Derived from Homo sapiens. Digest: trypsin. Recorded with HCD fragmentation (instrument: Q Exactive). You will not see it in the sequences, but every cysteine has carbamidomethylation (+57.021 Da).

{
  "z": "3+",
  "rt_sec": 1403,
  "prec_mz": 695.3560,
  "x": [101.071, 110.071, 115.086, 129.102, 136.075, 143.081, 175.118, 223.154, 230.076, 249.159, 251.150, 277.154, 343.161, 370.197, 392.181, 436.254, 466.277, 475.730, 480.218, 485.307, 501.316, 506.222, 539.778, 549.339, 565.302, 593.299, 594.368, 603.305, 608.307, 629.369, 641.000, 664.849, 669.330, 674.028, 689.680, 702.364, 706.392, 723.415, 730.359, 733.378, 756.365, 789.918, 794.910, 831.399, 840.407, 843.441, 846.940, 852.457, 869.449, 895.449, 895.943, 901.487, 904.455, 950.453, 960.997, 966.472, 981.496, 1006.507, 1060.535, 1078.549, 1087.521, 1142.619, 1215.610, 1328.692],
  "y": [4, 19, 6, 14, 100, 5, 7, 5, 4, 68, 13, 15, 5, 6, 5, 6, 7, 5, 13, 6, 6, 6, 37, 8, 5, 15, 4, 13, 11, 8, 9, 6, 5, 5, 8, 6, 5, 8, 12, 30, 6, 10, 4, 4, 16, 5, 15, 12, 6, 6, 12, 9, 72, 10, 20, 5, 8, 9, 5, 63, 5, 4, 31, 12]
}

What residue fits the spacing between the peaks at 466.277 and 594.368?
Peak-to-peak difference 128.091; matches lysine (K), residue mass 128.095.

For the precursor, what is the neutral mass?
Using (m/z − 1.00728) × 3, the mass is 2083.046 Da.

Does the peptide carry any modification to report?
No, nothing to report.

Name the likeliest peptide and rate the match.
YLDNIHLHPEEEKYRK
Estimated confidence: 99%

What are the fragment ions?
110.07 imm(H); 129.10 y(1)-H2O; 136.08 imm(Y); 223.15 int IH-CO; 230.08 int DN; 249.16 a(2); 251.15 int IH; 277.15 b(2); 343.16 int LDN; 392.18 b(3); 466.28 y(3); 480.22 int DNIH; 506.22 b(4); 539.78 y(8) 2+; 594.37 y(4); 603.31 y(14) 3+; 608.31 y(9) 2+; 641.00 y(15) 3+; 664.85 y(10) 2+; 689.68 p-NH3 3+; 706.39 y(5)-NH3; 723.42 y(5); 733.38 y(11) 2+; 756.37 b(6); 789.92 y(12) 2+; 846.94 y(13) 2+; 852.46 y(6); 869.45 b(7); 895.45 y(14)-H2O 2+; 895.94 y(14)-NH3 2+; 904.46 y(14) 2+; 961.00 y(15) 2+; 981.50 y(7); 1006.51 b(8); 1060.54 y(8)-H2O; 1078.55 y(8); 1215.61 y(9); 1328.69 y(10)